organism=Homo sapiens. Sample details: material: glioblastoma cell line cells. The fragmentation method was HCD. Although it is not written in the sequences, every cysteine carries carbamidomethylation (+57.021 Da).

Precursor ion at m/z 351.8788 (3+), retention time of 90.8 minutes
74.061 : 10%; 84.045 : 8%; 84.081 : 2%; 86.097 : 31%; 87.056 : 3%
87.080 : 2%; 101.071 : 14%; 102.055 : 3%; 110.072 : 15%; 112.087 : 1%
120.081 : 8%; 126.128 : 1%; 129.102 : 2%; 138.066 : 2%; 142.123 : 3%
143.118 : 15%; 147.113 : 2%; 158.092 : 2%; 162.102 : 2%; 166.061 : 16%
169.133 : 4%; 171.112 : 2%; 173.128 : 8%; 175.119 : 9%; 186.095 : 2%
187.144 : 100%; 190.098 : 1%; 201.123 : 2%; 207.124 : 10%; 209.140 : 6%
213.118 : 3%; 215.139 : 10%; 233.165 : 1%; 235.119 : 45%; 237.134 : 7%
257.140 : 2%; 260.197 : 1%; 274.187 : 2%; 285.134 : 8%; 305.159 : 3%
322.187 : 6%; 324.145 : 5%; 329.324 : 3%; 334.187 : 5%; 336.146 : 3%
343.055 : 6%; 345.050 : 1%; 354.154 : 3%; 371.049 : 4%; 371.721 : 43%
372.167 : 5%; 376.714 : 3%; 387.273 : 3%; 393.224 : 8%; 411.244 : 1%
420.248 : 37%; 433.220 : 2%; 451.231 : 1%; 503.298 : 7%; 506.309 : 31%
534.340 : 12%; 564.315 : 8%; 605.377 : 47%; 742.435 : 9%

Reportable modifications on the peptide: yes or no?
No modification to report.

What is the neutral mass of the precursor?
Take the m/z, subtract 1.00728, multiply what remains by 3, and you get 1052.615 Da.

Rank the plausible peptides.
TLPHVLAFR 0.99

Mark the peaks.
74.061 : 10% [a1]; 84.045 : 8% [?]; 84.081 : 2% [?]; 86.097 : 31% [imm(L/I)]; 87.056 : 3% [?]
87.080 : 2% [?]; 101.071 : 14% [?]; 102.055 : 3% [?]; 110.072 : 15% [imm(H)]; 112.087 : 1% [imm(R-NH3)]
120.081 : 8% [imm(F)]; 126.128 : 1% [?]; 129.102 : 2% [?]; 138.066 : 2% [?]; 142.123 : 3% [?]
143.118 : 15% [?]; 147.113 : 2% [?]; 158.092 : 2% [y1-NH3]; 162.102 : 2% [?]; 166.061 : 16% [?]
169.133 : 4% [?]; 171.112 : 2% [?]; 173.128 : 8% [?]; 175.119 : 9% [y1]; 186.095 : 2% [?]
187.144 : 100% [a2]; 190.098 : 1% [?]; 201.123 : 2% [?]; 207.124 : 10% [int PH-CO]; 209.140 : 6% [int HV-CO]
213.118 : 3% [?]; 215.139 : 10% [b2]; 233.165 : 1% [?]; 235.119 : 45% [int PH]; 237.134 : 7% [int HV]
257.140 : 2% [?]; 260.197 : 1% [?]; 274.187 : 2% [?]; 285.134 : 8% [?]; 305.159 : 3% [y2-NH3]
322.187 : 6% [y2]; 324.145 : 5% [?]; 329.324 : 3% [?]; 334.187 : 5% [int PHV]; 336.146 : 3% [?]
343.055 : 6% [?]; 345.050 : 1% [?]; 354.154 : 3% [?]; 371.049 : 4% [?]; 371.721 : 43% [y6++]
372.167 : 5% [?]; 376.714 : 3% [?]; 387.273 : 3% [?]; 393.224 : 8% [y3]; 411.244 : 1% [?]
420.248 : 37% [y7++]; 433.220 : 2% [?]; 451.231 : 1% [?]; 503.298 : 7% [?]; 506.309 : 31% [y4]
534.340 : 12% [?]; 564.315 : 8% [?]; 605.377 : 47% [y5]; 742.435 : 9% [y6]

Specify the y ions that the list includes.
y1, y2, y3, y4, y5, y6 and y7.

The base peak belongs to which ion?
That peak, m/z 187.144, is a2: the first 2 residues (TL), charge 1+, minus CO.

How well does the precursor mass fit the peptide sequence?
m/z (calc) = 351.8783; error = +1.4 ppm.

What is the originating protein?
Protein-glucosylgalactosylhydroxylysine glucosidase (PGGHG, Q32M88), residues 109 to 117.